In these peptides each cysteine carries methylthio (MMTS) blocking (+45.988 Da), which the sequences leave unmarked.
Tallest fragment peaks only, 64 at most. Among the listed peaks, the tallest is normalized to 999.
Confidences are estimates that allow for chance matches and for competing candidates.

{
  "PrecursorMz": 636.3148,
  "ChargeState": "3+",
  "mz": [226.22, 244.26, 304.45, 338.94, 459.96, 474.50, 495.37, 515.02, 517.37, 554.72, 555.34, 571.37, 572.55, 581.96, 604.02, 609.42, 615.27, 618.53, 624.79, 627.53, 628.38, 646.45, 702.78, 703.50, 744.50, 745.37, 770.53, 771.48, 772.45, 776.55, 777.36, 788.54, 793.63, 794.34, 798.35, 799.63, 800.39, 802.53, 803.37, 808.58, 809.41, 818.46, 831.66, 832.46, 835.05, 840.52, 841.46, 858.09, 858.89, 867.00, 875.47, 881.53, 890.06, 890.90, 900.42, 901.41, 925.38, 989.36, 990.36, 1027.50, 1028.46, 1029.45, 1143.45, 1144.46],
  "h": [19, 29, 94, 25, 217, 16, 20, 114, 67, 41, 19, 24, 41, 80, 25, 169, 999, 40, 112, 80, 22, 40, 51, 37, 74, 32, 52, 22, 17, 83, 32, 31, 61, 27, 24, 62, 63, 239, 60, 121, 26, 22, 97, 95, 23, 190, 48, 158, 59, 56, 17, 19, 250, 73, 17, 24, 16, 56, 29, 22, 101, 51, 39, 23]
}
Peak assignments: 304.45 y2, 459.96 y7 2+, 517.37 y8 2+, 581.96 y9 2+, 646.45 y10 2+, 702.78 y11 2+, 776.55 y12 2+, 840.52 y13 2+, 890.06 y14 2+, 989.36 b8, 495.37 b8 2+, 802.53 b13 2+, 867.00 b14 2+, 831.66 y13-H2O 2+, 858.09 b14-H2O 2+, 990.36 b8 M+1
Ranking:
  KVQM[+15.9949]IEEDLERSEER (confidence 90%)
Elemental formula: C77H131N23O31S; Precursor mass error: +6.5 ppm; Share of listed intensity explained: 35%; Cleavages seen: 10 of 14; Observed mass: 1905.923 Da; Order taken from the database: L9-E13

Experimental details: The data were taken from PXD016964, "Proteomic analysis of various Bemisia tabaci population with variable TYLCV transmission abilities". The analysed material came from Bemisia tabaci. The sample: material: whole adult insects; medium: cotton seedlings. Protein cleavage by trypsin. Which instrument? LTQ Orbitrap Velos. Fragment masses are of low resolution, good to about 0.5 m/z.